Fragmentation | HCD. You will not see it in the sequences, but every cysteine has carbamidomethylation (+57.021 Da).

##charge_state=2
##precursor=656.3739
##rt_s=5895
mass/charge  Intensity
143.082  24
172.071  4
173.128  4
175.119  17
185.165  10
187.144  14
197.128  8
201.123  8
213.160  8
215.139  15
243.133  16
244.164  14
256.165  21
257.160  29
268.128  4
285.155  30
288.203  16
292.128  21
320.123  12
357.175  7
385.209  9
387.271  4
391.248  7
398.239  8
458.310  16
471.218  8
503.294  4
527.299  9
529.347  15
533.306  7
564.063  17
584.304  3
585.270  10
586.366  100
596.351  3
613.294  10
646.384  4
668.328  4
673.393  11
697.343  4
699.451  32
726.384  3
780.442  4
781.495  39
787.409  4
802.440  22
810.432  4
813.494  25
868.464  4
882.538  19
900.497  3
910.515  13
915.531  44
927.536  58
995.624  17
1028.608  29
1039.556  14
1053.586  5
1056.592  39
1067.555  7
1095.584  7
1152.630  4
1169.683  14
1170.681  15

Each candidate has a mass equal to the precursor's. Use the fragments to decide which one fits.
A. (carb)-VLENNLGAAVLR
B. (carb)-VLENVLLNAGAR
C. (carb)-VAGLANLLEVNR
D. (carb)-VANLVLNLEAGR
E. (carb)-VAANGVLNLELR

Result: A, (carb)-VLENNLGAAVLR. Matched b and y fragment ions: 14 for A, 8 for B, 3 for C, 3 for D and 5 for E.

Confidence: very high
Peak labels:
586.37  y6
927.54  y9
699.45  y7
285.16  NLG internal
813.49  y8
143.08  b1
256.17  b2
175.12  y1
458.31  y4
243.13  LE internal
288.20  y2
215.14  LE-CO internal
529.35  y5
1039.56  y10-NH3
910.52  y9-NH3
613.29  b5
185.17  VL-CO internal
385.21  b3
471.22  LENN internal
213.16  VL internal
357.18  LEN internal
387.27  y3
1152.63  y11-NH3
726.38  b6